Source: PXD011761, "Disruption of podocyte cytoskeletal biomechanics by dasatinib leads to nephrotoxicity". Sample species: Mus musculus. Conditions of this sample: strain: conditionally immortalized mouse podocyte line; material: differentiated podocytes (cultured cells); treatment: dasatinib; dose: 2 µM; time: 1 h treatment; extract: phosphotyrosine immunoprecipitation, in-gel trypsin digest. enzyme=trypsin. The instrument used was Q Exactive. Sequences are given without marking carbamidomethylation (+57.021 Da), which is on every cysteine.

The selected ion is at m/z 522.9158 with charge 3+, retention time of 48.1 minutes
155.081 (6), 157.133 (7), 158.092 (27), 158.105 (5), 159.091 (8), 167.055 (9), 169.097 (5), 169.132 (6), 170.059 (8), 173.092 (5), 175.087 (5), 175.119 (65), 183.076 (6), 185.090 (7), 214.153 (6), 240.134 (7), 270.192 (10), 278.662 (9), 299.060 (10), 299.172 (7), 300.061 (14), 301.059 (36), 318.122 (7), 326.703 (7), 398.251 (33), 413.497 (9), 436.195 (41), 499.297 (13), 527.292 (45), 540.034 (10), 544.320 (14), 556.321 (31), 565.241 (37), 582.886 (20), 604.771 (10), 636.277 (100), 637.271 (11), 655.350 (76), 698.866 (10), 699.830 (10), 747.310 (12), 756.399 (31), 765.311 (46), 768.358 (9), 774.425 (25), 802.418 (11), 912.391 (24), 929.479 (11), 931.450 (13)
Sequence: RLQEQFEAETCR
Chance of being right: 99%
Precursor error: -0.0 ppm
Explained intensity: 63%
Cleavages seen: 9 of 11
Species: Mus musculus
Neutral mass: 1565.726 Da
Ion assignments:
* 175.119 = y1
* 436.195 = y3
* 565.241 = y4
* 636.277 = y5
* 765.311 = y6
* 912.391 = y7
* 270.192 = b2
* 398.251 = b3
* 527.292 = b4
* 655.350 = b5
* 802.418 = b6
* 931.450 = b7
* 158.092 = y1-NH3
* 318.122 = y2-NH3
* 747.310 = y6-H2O
* 499.297 = a4
* 774.425 = a6